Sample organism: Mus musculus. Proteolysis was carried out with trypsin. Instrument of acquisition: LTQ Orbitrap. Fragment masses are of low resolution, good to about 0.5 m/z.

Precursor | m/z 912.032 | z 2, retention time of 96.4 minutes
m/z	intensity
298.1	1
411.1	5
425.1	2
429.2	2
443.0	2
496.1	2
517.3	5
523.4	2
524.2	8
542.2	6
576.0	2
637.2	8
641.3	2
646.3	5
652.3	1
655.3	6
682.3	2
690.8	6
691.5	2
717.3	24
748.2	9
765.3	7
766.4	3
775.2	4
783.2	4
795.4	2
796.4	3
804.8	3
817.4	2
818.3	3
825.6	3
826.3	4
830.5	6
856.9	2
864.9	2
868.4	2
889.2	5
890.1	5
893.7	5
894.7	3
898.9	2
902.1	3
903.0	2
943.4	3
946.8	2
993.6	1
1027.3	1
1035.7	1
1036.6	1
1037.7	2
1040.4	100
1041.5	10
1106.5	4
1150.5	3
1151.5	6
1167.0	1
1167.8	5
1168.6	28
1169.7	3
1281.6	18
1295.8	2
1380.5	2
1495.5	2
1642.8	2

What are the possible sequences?
TLIDVLQPLIAEHQAR(+6)
Reliability: almost certain

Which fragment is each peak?
m/z 425.1: b4-H2O
m/z 517.3: y4
m/z 524.2: b5-H2O
m/z 542.2: b5
m/z 637.2: b6-H2O
m/z 641.3: y11 2+
m/z 646.3: y5
m/z 655.3: b6
m/z 690.8: y12 2+
m/z 717.3: y6
m/z 748.2: y13 2+
m/z 765.3: b7-H2O
m/z 783.2: b7
m/z 804.8: y14 2+
m/z 830.5: y7
m/z 943.4: y8
m/z 1040.4: y9
m/z 1041.5: y9 isotope
m/z 1106.5: b10
m/z 1150.5: y10-H2O
m/z 1151.5: y10-NH3
m/z 1168.6: y10
m/z 1169.7: y10 isotope
m/z 1281.6: y11
m/z 1495.5: y13
m/z 1642.8: b15

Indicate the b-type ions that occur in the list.
b5, b6, b7, b10 and b15.

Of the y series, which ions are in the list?
y4, y5, y6, y7, y8, y9, y10, y11, y12, y13 and y14.

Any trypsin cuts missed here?
Missed cleavages: none.